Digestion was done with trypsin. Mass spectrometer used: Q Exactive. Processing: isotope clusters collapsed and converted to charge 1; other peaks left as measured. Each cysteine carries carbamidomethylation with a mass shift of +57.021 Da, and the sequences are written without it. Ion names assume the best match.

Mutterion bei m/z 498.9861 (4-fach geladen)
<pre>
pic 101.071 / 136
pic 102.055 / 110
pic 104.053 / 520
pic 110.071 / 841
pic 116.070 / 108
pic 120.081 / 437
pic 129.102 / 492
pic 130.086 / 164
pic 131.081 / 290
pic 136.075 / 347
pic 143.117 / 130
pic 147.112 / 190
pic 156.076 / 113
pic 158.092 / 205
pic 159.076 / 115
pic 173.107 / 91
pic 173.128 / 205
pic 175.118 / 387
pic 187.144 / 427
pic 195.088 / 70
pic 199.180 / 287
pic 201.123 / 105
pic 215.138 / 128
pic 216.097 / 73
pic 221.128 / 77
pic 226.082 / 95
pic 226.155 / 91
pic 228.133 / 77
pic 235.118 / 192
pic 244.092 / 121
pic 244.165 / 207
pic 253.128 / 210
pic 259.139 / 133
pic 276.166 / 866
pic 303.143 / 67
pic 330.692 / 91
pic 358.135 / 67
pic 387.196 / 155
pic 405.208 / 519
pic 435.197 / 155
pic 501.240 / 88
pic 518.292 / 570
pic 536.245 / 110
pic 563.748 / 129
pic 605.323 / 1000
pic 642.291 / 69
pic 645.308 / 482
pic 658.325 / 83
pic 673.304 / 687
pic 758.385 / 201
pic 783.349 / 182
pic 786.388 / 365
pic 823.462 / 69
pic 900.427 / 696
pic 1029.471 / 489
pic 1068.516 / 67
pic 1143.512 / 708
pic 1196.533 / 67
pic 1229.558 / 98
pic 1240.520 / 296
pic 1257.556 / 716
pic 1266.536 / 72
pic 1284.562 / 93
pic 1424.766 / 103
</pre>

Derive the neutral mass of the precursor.
It is 1991.915 Da, since (m/z − 1.00728) × 4 gives that value.

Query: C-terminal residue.
R = arginine.

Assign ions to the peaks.
175.12: y1 +R; 276.17: y2 +T; 405.21: y3 +E; 518.29: y4 +I; 605.32: y5 +S; 435.20: b3 +YRD; 536.25: b4 +T; 673.30: b5 +H; 786.39: b6 +I; 900.43: b7 +N; 1029.47: b8 +E; 1143.51: b9 +N; 1257.56: b10 +N; 158.09: y1-17; 259.14: y2-17; 387.20: y3-18; 303.14: b2-17; 563.75: b9-17^2; 1240.52: b10-17; 645.31: a5; 1229.56: a10; 173.13: int. SI-28; 201.12: int. SI; 216.10: int. NE-28; 226.08: int. NE-18; 228.13: int. IN; 244.09: int. NE; 358.14: int. NEN; 102.06: Imm-E; 104.05: Imm-M; 110.07: Imm-H; 136.08: Imm-Y

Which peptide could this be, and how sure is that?
* YRDTHINENNMSIETR (0.99)

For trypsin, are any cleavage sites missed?
1 (after R2).

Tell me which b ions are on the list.
b3, b4, b5, b6, b7, b8, b9 and b10.